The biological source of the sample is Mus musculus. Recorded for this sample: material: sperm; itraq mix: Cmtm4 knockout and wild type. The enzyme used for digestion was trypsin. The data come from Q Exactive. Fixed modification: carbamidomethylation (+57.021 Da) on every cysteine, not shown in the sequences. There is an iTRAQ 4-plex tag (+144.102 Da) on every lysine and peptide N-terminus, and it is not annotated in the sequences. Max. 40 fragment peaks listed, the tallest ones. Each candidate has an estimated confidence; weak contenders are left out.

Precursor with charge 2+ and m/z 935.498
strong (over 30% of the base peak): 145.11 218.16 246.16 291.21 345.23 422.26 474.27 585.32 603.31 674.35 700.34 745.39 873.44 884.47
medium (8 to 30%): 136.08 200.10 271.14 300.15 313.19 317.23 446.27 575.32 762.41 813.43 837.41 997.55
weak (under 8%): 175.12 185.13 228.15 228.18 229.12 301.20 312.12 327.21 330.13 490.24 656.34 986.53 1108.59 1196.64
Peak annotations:
291.21  y1 +K
422.26  y2 +M
585.32  y3 +Y
700.34  y4 +D
813.43  y5 +L
884.47  y6 +A
997.55  y7 +L
1196.64  y9 +AQ
246.16  b1 +T
345.23  b2 +V
474.27  b3 +E
603.31  b4 +E
674.35  b5 +A
745.39  b6 +A
873.44  b7 +Q
986.53  b8 +L
1108.59  y8-NH3
327.21  b2-H2O
656.34  b5-H2O
218.16  a1
317.23  a2
446.27  a3
575.32  a4
185.13  int LA
200.10  int AQ
229.12  int VE
271.14  int AAQ
300.15  int ALD
312.12  int EEA-H2O
313.19  int AQL
330.13  int EEA
136.08  Imm-Y
145.11  whole tag
Best match: TVEEAAQLALDYMK
Conf.: secure, 99%
Lower-ranked matches: nothing close
Mods: only the fixed ones | Calculated mass: 1868.9797 Da | Explained intensity: 94% | Bond coverage: 13 of 13 | Protein: Isoaspartyl peptidase/L-asparaginase (Asrgl1, Q8C0M9) | Organism: Mus musculus | Observed mass: 1868.981 Da | Residues the ladder does not order: none